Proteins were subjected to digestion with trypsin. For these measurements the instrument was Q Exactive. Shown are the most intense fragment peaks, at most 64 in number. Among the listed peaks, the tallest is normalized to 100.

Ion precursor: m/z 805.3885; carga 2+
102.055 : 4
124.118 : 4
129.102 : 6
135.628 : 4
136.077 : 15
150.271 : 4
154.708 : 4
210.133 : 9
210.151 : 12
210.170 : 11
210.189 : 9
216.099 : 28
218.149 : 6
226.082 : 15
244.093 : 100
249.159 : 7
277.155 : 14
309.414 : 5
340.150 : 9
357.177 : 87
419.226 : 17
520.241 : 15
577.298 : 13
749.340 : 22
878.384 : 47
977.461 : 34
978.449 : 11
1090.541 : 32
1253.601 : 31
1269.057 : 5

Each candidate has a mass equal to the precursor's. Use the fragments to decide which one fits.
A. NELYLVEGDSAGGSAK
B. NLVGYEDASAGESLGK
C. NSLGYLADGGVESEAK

A.

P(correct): 99%
Marked peaks: 102.055 (immonium E) | 129.102 (y1-18) | 136.077 (immonium Y) | 216.099 (a2) | 218.149 (y2) | 226.082 (b2-18) | 244.093 (b2) | 249.159 (internal LY-28) | 277.155 (internal LY) | 340.150 (b3-17) | 357.177 (b3) | 419.226 (y5) | 520.241 (b4) | 577.298 (y7) | 749.340 (y9) | 878.384 (y10) | 977.461 (y11) | 1090.541 (y12) | 1253.601 (y13)